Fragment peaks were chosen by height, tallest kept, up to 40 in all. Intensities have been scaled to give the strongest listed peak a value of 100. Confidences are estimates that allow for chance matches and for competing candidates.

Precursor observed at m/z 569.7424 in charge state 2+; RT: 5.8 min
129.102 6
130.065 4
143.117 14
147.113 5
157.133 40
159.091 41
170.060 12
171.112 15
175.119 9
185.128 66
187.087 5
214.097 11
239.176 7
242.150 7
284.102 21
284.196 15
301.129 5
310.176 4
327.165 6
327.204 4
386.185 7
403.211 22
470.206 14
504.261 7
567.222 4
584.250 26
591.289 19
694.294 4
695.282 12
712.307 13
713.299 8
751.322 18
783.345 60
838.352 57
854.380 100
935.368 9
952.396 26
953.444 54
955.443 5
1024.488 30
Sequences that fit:
#1 WNSC(cam)STPMR (confidence 99%)
Modifications: carbamidomethylation on C4
Formula: C46H71N15O15S2
Precursor mass error: +0.6 ppm
Matched intensity: 30%
Backbone bonds with an ion: 7 of 8
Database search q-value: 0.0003
Residues the ladder does not order: P7-M8
Fragment matches: 175.119 = y1, 403.211 = y3, 504.261 = y4, 591.289 = y5, 751.322 = y6, 838.352 = y7, 952.396 = y8, 301.129 = b2, 386.185 = y3-NH3, 935.368 = y8-NH3, 284.102 = b2-NH3, 159.091 = imm(W)

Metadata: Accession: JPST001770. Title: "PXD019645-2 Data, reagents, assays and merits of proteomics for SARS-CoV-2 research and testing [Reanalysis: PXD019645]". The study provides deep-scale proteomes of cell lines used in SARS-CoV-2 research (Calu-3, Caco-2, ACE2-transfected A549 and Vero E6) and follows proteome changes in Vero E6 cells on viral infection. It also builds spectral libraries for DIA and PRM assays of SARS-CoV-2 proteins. The peptides result from digestion with trypsin. The instrument in this experiment was Orbitrap Fusion Lumos.